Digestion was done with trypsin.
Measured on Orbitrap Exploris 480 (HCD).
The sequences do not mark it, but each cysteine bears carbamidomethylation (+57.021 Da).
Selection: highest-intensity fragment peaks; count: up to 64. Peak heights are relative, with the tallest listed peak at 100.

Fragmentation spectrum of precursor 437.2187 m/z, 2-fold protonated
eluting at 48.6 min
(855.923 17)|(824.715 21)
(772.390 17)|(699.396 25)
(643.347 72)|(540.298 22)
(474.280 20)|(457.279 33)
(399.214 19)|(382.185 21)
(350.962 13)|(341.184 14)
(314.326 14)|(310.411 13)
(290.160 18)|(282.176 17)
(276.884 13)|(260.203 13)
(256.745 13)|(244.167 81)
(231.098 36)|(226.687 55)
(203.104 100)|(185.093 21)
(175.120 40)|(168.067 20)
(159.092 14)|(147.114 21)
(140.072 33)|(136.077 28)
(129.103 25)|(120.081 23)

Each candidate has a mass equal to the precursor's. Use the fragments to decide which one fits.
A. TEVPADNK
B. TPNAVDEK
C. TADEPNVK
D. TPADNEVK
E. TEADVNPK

(E)
Ion matches (b and y): 4 for A, 2 for B, 3 for C, 2 for D and 6 for E.

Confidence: 0.98
Fragment matches:
147.114 y1 +K
244.167 y2 +P
457.279 y4 +VN
643.347 y6 +AD
772.390 y7 +E
231.098 b2 +TE
129.103 y1-H2O
341.184 y3-NH3
203.104 a2